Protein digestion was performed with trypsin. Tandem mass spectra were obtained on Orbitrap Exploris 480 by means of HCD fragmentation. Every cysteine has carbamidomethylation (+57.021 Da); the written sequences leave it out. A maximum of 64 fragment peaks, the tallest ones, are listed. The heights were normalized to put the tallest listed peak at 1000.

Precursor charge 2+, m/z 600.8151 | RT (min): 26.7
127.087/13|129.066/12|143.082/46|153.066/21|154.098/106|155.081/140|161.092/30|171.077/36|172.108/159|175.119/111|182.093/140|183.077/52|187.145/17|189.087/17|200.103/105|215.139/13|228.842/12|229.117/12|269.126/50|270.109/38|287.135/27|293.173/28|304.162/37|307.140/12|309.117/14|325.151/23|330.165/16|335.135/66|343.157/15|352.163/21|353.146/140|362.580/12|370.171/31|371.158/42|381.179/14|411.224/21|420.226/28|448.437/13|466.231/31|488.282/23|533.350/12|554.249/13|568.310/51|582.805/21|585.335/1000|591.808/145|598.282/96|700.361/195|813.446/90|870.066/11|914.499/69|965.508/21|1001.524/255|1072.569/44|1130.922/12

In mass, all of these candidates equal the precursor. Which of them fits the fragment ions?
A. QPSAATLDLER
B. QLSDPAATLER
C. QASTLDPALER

C fits best. Matched fragment ions of the b and y series: 3 for A, 3 for B and 12 for C.

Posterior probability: 0.99
Ion assignments: [(585.335, "y5"), (1001.524, "y9"), (700.361, "y6"), (172.108, "a2"), (591.808, "prec-H2O²⁺"), (182.093, "b2-H2O"), (175.119, "y1"), (200.103, "b2"), (598.282, "b6-H2O"), (813.446, "y7"), (914.499, "y8"), (183.077, "b2-NH3"), (568.310, "y5-NH3"), (269.126, "b3-H2O"), (1072.569, "y10"), (371.158, "b4-NH3"), (270.109, "b3-NH3"), (304.162, "y2"), (171.077, "ST-H2O internal"), (370.171, "b4-H2O"), (161.092, "ST-CO internal"), (293.173, "y5²⁺"), (287.135, "b3"), (488.282, "y4"), (411.224, "PALE internal"), (189.087, "ST internal"), (187.145, "TL-CO internal"), (330.165, "TLD internal"), (215.139, "TL internal"), (229.117, "LD internal")]